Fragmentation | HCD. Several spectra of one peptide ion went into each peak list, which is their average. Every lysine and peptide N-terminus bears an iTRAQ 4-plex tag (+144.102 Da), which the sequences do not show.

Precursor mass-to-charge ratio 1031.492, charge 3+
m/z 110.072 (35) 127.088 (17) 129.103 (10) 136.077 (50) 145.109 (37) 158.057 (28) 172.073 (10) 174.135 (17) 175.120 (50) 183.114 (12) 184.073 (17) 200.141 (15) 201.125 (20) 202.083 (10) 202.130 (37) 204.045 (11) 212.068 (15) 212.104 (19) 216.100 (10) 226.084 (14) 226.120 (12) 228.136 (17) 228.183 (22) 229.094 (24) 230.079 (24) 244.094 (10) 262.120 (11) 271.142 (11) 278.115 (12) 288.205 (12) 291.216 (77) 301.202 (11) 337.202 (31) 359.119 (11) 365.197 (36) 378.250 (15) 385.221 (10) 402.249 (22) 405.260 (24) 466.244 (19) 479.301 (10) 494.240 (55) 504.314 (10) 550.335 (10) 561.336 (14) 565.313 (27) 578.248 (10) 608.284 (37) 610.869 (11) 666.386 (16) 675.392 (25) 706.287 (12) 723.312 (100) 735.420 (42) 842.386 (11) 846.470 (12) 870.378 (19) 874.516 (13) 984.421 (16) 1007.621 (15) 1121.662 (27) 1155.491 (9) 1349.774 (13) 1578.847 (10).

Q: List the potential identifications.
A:
#1 GYENDFNNGMDINDEVNKGIYNLR (prob. 99%)

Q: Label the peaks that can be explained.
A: 723.312: b5; 494.240: b3; 136.077: immonium Y; 175.120: y1; 735.420: y6; 608.284: b4; 202.130: b1; 145.109: cleaved tag; 365.197: b2; 337.202: a2; 565.313: y4; 1121.662: y8; 675.392: y10++; 229.094: internal NN; 230.079: internal ND; 402.249: y3; 870.378: b6; 466.244: a3; 174.135: a1; 228.136: internal IN; 666.386: y10-H2O++; 984.421: b7; 200.141: internal IN-CO; 1007.621: y7; 226.084: internal EN-H2O; 561.336: y8++; 1349.774: y10; 846.470: y13++; 288.205: y2; 278.115: internal YN; 706.287: b5-NH3; 359.119: internal END; 610.869: y9++; 842.386: a6; 262.120: internal FN; 172.073: internal NG; 202.083: internal ND-CO; 244.094: internal EN; 504.314: y7++; 216.100: internal EN-CO; 1578.847: y12; 385.221: y3-NH3; 1155.491: b9

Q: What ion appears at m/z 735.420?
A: Identity of m/z 735.420: y6 - the last 6 residues (GIYNLR), charge 1+.